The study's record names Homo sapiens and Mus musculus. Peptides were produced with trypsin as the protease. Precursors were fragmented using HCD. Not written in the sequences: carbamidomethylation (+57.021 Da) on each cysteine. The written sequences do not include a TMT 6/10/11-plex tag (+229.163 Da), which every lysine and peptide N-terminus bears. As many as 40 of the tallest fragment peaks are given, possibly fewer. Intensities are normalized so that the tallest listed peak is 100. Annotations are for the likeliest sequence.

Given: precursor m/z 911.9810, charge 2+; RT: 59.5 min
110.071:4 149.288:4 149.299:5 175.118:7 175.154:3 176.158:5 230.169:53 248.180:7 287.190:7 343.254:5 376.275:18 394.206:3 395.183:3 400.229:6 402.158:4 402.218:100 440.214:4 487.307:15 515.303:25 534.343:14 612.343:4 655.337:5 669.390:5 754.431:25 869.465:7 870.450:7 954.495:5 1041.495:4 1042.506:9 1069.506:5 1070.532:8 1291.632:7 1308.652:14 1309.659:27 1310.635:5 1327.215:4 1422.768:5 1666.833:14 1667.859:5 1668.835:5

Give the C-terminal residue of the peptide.
That is lysine (K).

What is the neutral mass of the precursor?
Neutral mass = 2 × (m/z − 1.00728) = 1821.947 Da.

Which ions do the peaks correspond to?
376.275 -> y(1) +K, 534.343 -> y(3) +GT, 754.431 -> y(5) +GY, 869.465 -> y(6) +D, 1041.495 -> y(8) +GD, 1308.652 -> y(11) +PGL, 287.190 -> b(1) +G, 402.218 -> b(2) +D, 515.303 -> b(3) +I, 612.343 -> b(4) +P, 669.390 -> b(5) +G, 954.495 -> b(8) +LGD, 1291.632 -> y(11)-NH3, 487.307 -> a(3), 440.214 -> internal PGLGD, 230.169 -> intact tag

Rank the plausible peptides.
GDIPGLGDDGYGTK, firm

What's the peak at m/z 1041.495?
The peak at m/z 1041.495 is y(8): the last 8 residues (GDDGYGTK), charge 1+.

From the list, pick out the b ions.
b1, b2, b3, b4, b5 and b8.

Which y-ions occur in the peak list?
y1, y3, y5, y6, y8 and y11.